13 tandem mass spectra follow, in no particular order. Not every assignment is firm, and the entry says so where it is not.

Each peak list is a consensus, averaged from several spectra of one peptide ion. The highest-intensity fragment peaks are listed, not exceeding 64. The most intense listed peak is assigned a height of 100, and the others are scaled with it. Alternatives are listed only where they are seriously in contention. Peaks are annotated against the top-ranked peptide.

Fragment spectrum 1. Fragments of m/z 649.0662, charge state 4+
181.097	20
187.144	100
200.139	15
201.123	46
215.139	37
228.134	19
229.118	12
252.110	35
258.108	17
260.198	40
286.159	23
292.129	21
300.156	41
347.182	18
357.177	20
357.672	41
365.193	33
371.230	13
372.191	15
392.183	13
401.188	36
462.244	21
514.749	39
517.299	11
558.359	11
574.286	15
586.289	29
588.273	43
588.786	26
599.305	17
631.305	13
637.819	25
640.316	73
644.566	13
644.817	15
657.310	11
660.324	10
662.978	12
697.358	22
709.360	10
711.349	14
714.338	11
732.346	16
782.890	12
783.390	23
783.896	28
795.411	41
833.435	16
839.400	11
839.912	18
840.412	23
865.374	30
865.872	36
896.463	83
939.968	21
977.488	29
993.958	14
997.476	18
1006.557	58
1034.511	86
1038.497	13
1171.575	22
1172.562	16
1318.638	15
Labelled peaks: int(NL-CO) (200.139), int(SL) (201.123), int(NL) (228.134), int(LN[+0.9840]) (229.118), b2 (252.110), int(QE) (258.108), y2 (260.198), y5-NH3++ (286.159), b5++ (300.156), b3-H2O (347.182), b6++ (357.672), b3 (365.193), y3-H2O (371.230), b7-H2O++ (392.183), b7++ (401.188), b4 (462.244), y4 (517.299), y12++ (586.289), b10++ (588.786), b5 (599.305), parent-H2O++++ (644.566), parent-NH3++++ (644.817), y14++ (709.360), y20+++ (711.349), b6 (714.338), y15++ (782.890), y8 (833.435), y16++ (840.412), y10 (977.488), y11 (1034.511), y12 (1171.575), y12 isotope (1172.562), y13 (1318.638)
Putative peptide: HNLPHN[+0.9840]SLN[+0.9840]FVFHGGSGSTAQEIK
Certainty: 99%
Mods: deamidation on N6 and deamidation on N9
Backbone bonds with an ion: 16 of 23

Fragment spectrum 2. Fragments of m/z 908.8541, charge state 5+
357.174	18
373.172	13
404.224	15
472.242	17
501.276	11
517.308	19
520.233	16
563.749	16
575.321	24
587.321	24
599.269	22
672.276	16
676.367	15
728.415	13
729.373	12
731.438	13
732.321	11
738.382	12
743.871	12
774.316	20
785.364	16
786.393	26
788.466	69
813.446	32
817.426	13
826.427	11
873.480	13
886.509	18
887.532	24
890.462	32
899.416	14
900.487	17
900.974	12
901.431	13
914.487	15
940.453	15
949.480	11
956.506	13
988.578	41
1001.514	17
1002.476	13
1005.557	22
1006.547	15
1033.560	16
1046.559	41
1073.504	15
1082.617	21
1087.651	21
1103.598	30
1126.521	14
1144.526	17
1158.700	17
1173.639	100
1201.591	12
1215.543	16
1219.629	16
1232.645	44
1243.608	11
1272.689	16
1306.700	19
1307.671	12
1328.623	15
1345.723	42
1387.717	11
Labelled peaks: b10-H2O++ (520.233), b11-H2O++ (563.749), y11++ (587.321), b12-H2O++ (599.269), b6 (672.276), b7 (785.364), b8 (899.416), y18++ (900.487), y18++ isotope (900.974), y9 (1005.557), y9 isotope (1006.547), b11-H2O (1126.521), b11 (1144.526), y11 (1173.639), b23++ (1201.591), b12 (1215.543), y12 (1272.689), b13 (1328.623)
Putative peptide: HAAYNDINSASALIDDSTC[+57.0215]AVIVEPIQGEGGVVPASNAFLQGLR
Certainty: 90%
Mods: carbamidomethylation on C19
Backbone bonds with an ion: 11 of 43

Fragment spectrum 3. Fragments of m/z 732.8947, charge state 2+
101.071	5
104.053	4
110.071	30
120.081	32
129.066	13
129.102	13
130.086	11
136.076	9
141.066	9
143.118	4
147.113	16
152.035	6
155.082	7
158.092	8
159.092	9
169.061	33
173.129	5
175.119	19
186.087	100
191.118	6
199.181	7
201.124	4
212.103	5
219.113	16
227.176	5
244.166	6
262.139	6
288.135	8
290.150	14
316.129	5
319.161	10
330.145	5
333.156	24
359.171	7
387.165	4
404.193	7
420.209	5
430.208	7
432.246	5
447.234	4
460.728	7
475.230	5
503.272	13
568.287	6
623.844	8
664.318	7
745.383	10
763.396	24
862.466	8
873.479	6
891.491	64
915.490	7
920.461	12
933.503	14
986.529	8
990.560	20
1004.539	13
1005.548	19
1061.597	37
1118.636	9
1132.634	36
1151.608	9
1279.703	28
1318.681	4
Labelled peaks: imm. Q (101.071), imm. F (120.081), y1-H2O (129.102), y1-NH3 (130.086), y1 (147.113), a2 (158.092), b2-NH3 (169.061), b2 (186.087), int(FA-CO) (191.118), int(IL-CO) (199.181), int(FA) (219.113), int(IL) (227.176), int(FAA) (290.150), b3-NH3 (316.129), b3 (333.156), b4-NH3 (387.165), b4 (404.193), a5 (447.234), b5 (475.230), y8-H2O (873.479), y8 (891.491), y9 (990.560), y10 (1061.597), y11 (1132.634), y12 (1279.703), b13 (1318.681)
Putative peptide: GQFAAVPLNILGDK + a sodium ion in place of a proton (+21.982 Da) (site open)
Certainty: 90%

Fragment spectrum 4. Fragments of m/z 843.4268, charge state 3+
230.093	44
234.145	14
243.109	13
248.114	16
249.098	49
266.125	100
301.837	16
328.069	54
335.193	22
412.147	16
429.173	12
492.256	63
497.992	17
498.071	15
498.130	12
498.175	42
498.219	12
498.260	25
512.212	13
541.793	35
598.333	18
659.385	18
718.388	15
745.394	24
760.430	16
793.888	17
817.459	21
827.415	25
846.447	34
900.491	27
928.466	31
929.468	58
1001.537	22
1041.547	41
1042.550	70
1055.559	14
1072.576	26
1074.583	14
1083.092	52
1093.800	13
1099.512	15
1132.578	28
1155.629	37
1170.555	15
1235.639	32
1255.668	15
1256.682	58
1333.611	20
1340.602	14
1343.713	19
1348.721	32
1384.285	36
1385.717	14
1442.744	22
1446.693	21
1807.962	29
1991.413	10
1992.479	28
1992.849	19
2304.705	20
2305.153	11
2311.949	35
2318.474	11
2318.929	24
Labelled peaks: b2-H2O (248.114), b2-NH3 (249.098), b2 (266.125), b8++ (492.256), b9++ (541.793), b10++ (598.333), y6 (659.385), b6 (718.388), y7 (760.430), b7 (846.447), y9-H3PO4 (900.491), y10-H3PO4 (1001.537), y11-H3PO4 (1072.576), y20-H3PO4++ (1083.092), y10 (1099.512), y11 (1170.555), y12-H3PO4 (1235.639), y12 (1333.611), y13-H3PO4 (1348.721), y13 (1446.693)
Putative peptide: HQPLLEQHVLYATGT[+79.9663]TGNLISR
Certainty: 90%
Other possibilities: HQPLLEQHVLYAT[+79.9663]GTTGNLISR, probability 5%
Same sequence; the site is what is uncertain.
Mods: phosphorylation on T15
Backbone bonds with an ion: 10 of 21

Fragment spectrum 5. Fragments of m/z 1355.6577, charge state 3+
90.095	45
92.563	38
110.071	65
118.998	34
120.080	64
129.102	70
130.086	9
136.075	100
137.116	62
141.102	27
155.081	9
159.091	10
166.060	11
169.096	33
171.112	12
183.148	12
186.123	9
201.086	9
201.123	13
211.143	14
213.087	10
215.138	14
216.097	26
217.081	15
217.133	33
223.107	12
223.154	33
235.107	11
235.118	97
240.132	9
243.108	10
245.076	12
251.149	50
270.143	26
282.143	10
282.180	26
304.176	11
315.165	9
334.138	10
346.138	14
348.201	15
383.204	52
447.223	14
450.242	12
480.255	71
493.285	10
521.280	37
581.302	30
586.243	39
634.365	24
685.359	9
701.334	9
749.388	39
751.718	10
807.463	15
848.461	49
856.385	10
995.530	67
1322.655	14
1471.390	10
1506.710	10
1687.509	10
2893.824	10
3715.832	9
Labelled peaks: imm. H (110.071), imm. F (120.080), a2 (223.154), b2 (251.149), int(PAT) (270.143), y6-H2O++ (282.143), b3-H2O (304.176), int(LCE) (346.138), int(PHI) (348.201), y4 (383.204), b5 (450.242), y5 (480.255), a6 (493.285), b6 (521.280), y6 (581.302), int(PATNSD) (586.243), b7 (634.365), b8 (749.388), y8 (807.463), b9 (848.461), b10 (995.530), b13 (1322.655)
Putative peptide: HLAGAAIDVFPTEPATNSDPFTSPLCEFDN[+0.9840]VLLTPHIGG
Certainty: 45%
Other possibilities: HLAGAAIDVFPTEPATN[+0.9840]SDPFTSPLCEFDNVLLTPHIGG, probability 40%
Same sequence; the site is what is uncertain.

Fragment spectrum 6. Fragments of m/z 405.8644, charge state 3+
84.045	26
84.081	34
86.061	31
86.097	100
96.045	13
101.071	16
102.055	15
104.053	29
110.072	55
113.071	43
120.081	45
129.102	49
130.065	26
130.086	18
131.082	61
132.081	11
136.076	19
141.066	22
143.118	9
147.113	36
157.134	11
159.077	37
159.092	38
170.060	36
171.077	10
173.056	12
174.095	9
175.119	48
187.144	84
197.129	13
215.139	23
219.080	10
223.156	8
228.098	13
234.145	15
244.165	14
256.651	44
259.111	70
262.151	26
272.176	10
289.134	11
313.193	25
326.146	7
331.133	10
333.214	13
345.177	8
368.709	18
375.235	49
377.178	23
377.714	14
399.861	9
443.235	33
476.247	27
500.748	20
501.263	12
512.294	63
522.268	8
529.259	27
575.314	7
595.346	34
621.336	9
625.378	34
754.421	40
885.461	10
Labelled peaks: imm. E-H2O (84.045), imm. L/I (86.097), imm. E (102.055), imm. M (104.053), imm. H (110.072), a2 (131.082), b2-H2O (141.066), b2 (159.077), int(GN[+0.9840]) (173.056), y1 (175.119), y4++ (256.651), y2 (262.151), y5++ (313.193), y6-H2O++ (368.709), y3 (375.235), y6++ (377.714), parent-H2O+++ (399.861), y7++ (443.235), y8++ (500.748), y4 (512.294), y9++ (529.259), y5 (625.378), y6 (754.421), y7 (885.461)
Putative peptide: GTGN[+0.9840]MELHLSR
Certainty: 99%
Mods: deamidation on N4
Backbone bonds with an ion: 9 of 10

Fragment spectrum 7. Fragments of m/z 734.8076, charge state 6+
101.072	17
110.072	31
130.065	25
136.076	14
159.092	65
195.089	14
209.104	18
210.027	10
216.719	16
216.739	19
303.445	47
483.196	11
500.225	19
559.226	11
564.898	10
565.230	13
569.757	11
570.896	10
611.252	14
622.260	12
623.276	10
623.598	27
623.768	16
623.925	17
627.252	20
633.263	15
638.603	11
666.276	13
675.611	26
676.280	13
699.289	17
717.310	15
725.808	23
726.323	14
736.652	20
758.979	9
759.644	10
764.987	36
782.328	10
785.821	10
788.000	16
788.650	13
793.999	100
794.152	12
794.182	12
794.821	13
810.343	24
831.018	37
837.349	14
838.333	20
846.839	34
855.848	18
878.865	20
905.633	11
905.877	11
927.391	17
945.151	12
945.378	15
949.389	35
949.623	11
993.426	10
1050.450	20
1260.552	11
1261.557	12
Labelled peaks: imm. Q (101.072), imm. H (110.072), imm. Y (136.076), imm. W (159.092), b2 (195.089), b6 (483.196), b18+++ (570.896), b7 (611.252), y12++ (666.276), b20+++ (675.611), y22+++ (764.987), y23+++ (793.999), y16++ (810.343), b18-H2O++ (846.839), b18++ (855.848), y17++ (878.865), y19++ (993.426), y9 (1050.450)
Putative peptide: HGSGSGQSSGFGHHESSSWQSSGYTQHGSGSGHSSSYEQHGSR
Certainty: 90%
Mods: none
Backbone bonds with an ion: 11 of 42

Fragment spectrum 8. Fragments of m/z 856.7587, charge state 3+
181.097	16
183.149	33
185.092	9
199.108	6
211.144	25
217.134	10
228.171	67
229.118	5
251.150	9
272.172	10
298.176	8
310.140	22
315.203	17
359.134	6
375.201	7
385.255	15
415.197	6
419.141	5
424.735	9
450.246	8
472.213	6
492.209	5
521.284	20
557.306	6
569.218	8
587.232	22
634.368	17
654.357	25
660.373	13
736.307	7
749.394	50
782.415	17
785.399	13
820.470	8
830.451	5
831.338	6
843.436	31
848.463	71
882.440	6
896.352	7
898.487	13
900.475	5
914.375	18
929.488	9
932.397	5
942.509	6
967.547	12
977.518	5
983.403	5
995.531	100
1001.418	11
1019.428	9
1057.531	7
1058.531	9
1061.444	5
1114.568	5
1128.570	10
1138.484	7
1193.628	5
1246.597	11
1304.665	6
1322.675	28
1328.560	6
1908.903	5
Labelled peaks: int(PT-H2O) (181.097), int(SP) (185.092), int(PT) (199.108), y2-H2O (211.144), int(ID) (229.118), b2 (251.150), y3-H2O (298.176), b8++ (375.201), b9++ (424.735), b5 (450.246), b6 (521.284), b7 (634.368), b8 (749.394), a9 (820.470), b9-H2O (830.451), b9 (848.463), a10 (967.547), b10-H2O (977.518), b10 (995.531), b12 (1193.628), y12 (1246.597), b13-H2O (1304.665), b13 (1322.675)
Putative peptide: HLAGAAIDVFPTEPATNSDPFTSPL
Certainty: 90%
Mods: none
Backbone bonds with an ion: 9 of 24

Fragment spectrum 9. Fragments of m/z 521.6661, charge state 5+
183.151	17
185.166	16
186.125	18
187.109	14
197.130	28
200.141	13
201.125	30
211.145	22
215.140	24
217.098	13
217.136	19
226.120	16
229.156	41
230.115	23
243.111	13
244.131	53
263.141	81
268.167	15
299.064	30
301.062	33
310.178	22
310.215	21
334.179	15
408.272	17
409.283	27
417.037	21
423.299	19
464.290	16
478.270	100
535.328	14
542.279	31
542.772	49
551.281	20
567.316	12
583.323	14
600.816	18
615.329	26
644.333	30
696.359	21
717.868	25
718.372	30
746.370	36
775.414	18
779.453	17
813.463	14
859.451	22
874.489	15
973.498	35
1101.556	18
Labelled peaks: y2 (310.178), int(FSV) (334.179), y4 (478.270), y9-NH3++ (542.772), y9++ (551.281), b6-H2O (567.316), y10++ (600.816), y5 (615.329), y11++ (644.333), b7-H2O (696.359), y12++ (717.868), y12++ isotope (718.372), y6 (746.370), y7 (859.451), y8 (973.498), y9 (1101.556)
Putative peptide: GLLTEAELDDIFSVQNLMHPAYK
Certainty: 90%
Mods: none
Backbone bonds with an ion: 10 of 22

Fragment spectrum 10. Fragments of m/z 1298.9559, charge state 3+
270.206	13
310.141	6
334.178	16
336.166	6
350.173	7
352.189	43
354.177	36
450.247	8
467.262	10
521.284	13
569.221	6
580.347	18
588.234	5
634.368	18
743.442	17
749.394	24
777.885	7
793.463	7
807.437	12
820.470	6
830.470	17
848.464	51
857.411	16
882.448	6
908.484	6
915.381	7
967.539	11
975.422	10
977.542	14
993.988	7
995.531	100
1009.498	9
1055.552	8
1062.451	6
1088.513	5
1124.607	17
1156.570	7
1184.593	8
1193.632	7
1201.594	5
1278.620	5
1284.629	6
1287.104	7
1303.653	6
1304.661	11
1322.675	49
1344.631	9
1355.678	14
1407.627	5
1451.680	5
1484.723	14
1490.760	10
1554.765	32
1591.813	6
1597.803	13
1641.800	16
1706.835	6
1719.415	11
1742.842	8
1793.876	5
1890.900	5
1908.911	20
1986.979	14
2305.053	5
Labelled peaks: y3-H2O (336.166), y3 (354.177), b5 (450.247), y4 (467.262), b6 (521.284), y5 (580.347), b7 (634.368), b8 (749.394), y13++ (777.885), y7 (793.463), a9 (820.470), b9 (848.464), y8 (908.484), a10 (967.539), y17++ (993.988), b10 (995.531), y9 (1055.552), y10 (1184.593), b12 (1193.632), y23++ (1287.104), b13-H2O (1304.661), b13 (1322.675), y11 (1344.631), b15 (1490.760), y13 (1554.765), b16 (1591.813), y14 (1641.800), b17 (1706.835), y15 (1742.842), b18 (1793.876), b19-H2O (1890.900), b19 (1908.911), y17 (1986.979)
Putative peptide: HLAGAAIDVFPTEPATN[+0.9840]SDPFTSPLC[+57.0215]EFDNVLLTPH
Certainty: 99%
Mods: deamidation on N17 and carbamidomethylation on C26
Backbone bonds with an ion: 24 of 35

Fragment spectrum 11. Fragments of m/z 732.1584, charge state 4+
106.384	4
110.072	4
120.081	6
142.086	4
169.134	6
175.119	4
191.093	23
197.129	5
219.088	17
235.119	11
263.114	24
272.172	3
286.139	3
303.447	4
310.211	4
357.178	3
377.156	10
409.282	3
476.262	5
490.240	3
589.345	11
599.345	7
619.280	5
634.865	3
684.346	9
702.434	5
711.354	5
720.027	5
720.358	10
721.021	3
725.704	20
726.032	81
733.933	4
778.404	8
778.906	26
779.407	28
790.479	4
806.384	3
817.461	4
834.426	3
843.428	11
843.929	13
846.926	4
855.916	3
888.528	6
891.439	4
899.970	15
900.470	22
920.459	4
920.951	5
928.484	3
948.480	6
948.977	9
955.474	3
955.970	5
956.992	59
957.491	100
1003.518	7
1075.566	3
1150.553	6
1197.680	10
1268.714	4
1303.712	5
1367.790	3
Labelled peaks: imm. H (110.072), b5 (476.262), b6 (589.345), y10++ (599.345), y11++ (634.865), b7 (702.434), y13++ (733.933), y14++ (790.479), b8 (817.461), b10 (1003.518), b11 (1150.553), y10 (1197.680), y11 (1268.714), y12 (1367.790)
Putative peptide: HGPLALIDADM[+15.9949]PVIVVAPNNELLEKLK
Certainty: 90%
Mods: oxidation on M11
Backbone bonds with an ion: 11 of 26

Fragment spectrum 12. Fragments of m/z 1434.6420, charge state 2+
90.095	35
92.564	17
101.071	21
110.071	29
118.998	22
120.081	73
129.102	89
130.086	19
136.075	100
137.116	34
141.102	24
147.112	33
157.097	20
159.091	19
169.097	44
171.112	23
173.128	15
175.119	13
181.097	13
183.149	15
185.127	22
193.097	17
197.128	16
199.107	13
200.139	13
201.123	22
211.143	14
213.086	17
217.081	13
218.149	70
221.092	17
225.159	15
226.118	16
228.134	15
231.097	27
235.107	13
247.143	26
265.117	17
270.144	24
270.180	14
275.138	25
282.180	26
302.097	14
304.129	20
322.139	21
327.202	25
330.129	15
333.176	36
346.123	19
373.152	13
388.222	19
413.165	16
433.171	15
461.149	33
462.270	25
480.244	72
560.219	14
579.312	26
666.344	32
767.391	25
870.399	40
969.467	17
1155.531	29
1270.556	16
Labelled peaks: imm. F (120.081), a2 (129.102), y1-NH3 (130.086), imm. Y (136.075), y1 (147.112), b2 (157.097), int(LG) (171.112), int(GY-CO) (193.097), y2-H2O (200.139), y2-NH3 (201.123), int(TE-H2O) (213.086), int(TD) (217.081), y2 (218.149), int(GY) (221.092), int(TE) (231.097), int(VF) (247.143), int(YT) (265.117), b3 (270.180), int(N[+0.9840]GE) (302.097), int(VCT) (304.129), int(GYT) (322.139), b4 (327.202), int(DDV) (330.129), y3 (333.176), int(TED) (346.123), int(EVCT) (433.171), int(TEDD) (461.149), y4 (480.244), y5 (579.312), y6 (666.344), y7 (767.391), y8 (870.399), y9 (969.467), y11 (1155.531), y12 (1270.556)
Putative peptide: GVLGYTEDDVVSTDFN[+0.9840]GEVCTSVFDAK
Certainty: 99%
Mods: deamidation on N16
Backbone bonds with an ion: 14 of 26

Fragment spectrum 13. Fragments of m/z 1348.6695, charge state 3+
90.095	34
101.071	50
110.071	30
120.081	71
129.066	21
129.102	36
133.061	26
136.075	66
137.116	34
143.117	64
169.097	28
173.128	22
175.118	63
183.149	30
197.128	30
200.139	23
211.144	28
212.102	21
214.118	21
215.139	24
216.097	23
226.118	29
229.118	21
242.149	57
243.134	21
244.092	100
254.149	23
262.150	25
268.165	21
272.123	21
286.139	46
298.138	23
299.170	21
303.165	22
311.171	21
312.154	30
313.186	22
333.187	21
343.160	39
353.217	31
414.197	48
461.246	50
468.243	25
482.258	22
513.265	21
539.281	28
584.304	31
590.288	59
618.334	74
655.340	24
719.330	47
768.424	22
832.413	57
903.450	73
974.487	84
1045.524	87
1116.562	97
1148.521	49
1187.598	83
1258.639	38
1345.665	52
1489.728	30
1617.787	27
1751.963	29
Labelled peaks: imm. Q (101.071), a2 (143.117), y1 (175.118), int(AAA) (214.118), int(LE-CO) (215.139), int(DQ-CO) (216.097), int(ID) (229.118), int(LE) (243.134), int(DQ) (244.092), y2 (262.150), b3 (286.139), int(QVA) (299.170), y3 (333.187), int(DQV) (343.160), b4 (414.197), y4 (461.246), b5 (513.265), b6 (584.304), y5 (590.288), y6 (719.330), b8 (768.424), y7 (832.413), y8 (903.450), y9 (974.487), y10 (1045.524), y11 (1116.562), y12 (1187.598), y13 (1258.639)
Putative peptide: GIDQVALAVSEM[+15.9949]DRVTQQNASLVQESAAAAAALEEQASR
Certainty: 98%
Mods: oxidation on M12
Backbone bonds with an ion: 18 of 38

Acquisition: Sample organism: Escherichia coli. Fragmentation method: HCD.